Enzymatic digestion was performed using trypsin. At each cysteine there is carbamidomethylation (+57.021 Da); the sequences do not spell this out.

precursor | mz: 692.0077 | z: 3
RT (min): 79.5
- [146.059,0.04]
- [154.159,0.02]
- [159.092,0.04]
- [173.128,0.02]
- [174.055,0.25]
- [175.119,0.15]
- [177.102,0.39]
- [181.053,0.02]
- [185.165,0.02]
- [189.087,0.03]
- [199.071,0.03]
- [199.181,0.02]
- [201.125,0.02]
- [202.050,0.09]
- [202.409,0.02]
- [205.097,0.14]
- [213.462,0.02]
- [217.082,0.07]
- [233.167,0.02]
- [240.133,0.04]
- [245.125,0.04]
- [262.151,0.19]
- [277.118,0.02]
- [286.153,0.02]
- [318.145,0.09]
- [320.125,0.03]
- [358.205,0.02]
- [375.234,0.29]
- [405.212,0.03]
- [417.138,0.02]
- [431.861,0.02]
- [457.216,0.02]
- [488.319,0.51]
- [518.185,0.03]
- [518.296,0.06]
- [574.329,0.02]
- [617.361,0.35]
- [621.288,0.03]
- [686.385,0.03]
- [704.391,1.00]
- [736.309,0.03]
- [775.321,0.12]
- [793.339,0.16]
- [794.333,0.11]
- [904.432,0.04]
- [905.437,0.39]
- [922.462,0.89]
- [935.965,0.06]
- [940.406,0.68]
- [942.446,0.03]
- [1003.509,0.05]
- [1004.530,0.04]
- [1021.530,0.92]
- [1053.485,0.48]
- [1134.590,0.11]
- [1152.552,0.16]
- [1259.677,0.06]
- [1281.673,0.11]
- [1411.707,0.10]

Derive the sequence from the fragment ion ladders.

The neutral mass of the precursor (m/z 692.0077, 3+) is 2073.001 Da.

Take water plus a proton (19.018) as the start and read the y series from the C-terminus:
y1 175.119: +156.101 = R
y2 262.151: +87.032 = S
y3 375.234: +113.083 = L/I
y4 488.319: +113.085 = L/I
y5 617.361: +129.042 = E
y6 704.391: +87.030 = S
y? 922.462: +218.071 = a gap that may be A + M(+15.99), or M + S (this step gives no order)
y? 1021.530: +99.068 = V
y? 1281.673: +260.143 = a gap that may be F + L/I (this step gives no order)
MH+ minus the last y ion: 792.34 = a stretch of undetermined residues

b series read N-terminus first; origin at a proton (1.007):
b2 205.097: +204.090 = a gap that may be F + G (this step gives no order)
b3 320.125: +115.028 = D
b? 793.339: +473.214 = a stretch of undetermined residues
b? 940.406: +147.067 = F
b? 1053.485: +113.079 = L/I
b? 1152.552: +99.067 = V

Reading, N- to C-terminus: <204.090>D<473.214>FLV<218.071>SELLSR (unresolved stretches are given as masses). Leu and Ile weigh the same, so both are written L.

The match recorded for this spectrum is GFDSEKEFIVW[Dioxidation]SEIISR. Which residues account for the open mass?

204.090 Da is GF, whose residues add up to 204.090.
473.214 Da is SEKE, whose residues add up to 473.212.
218.071 Da is W[Dioxidation], whose residues add up to 218.069.
Calculated mass 2073.005 Da; observed 2073.001 Da.

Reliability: 0.90
Matched peaks:
m/z 175.119: y1
m/z 262.151: y2
m/z 375.234: y3
m/z 488.319: y4
m/z 617.361: y5
m/z 704.391: y6
m/z 922.462: y7
m/z 1021.530: y8
m/z 1281.673: y10
m/z 205.097: b2
m/z 320.125: b3
m/z 793.339: b7
m/z 940.406: b8
m/z 1053.485: b9
m/z 1152.552: b10
m/z 245.125: y2-NH3
m/z 358.205: y3-NH3
m/z 686.385: y6-H2O
m/z 905.437: y7-NH3
m/z 1003.509: y8-H2O
m/z 518.185: b5-H2O
m/z 775.321: b7-H2O
m/z 177.102: a2
m/z 173.128: internal IS-CO
m/z 189.087: internal SE-CO
m/z 199.071: internal SE-H2O
m/z 201.125: internal IS
m/z 217.082: internal SE
m/z 277.118: internal EF
m/z 318.145: internal VW[Dioxidation]
m/z 405.212: internal KEF
m/z 518.296: internal KEFI
m/z 159.092: Imm-W